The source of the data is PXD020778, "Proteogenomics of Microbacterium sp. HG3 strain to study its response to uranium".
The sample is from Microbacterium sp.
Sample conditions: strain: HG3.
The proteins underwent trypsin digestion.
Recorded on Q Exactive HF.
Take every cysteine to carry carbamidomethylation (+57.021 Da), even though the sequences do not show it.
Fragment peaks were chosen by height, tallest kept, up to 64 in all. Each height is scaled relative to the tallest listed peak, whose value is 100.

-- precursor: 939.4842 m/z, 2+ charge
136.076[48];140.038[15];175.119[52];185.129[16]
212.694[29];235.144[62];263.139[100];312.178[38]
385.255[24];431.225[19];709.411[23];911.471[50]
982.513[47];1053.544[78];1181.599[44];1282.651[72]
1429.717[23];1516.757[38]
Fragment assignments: 136.076 imm(Y), 175.119 y1, 185.129 internal-LA, 235.144 a2, 263.139 b2, 312.178 y2, 431.225 b4-H2O, 709.411 y6, 911.471 y8, 982.513 y9, 1053.544 y10, 1181.599 y11, 1429.717 y13, 1516.757 y14
Rank 1: YVVSFTQAASDLANVHR [90%]
Formula: C83H128N24O26 | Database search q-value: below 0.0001 | Order taken from the database: Y1-V2, F5-T6, S10-D11, L12-V15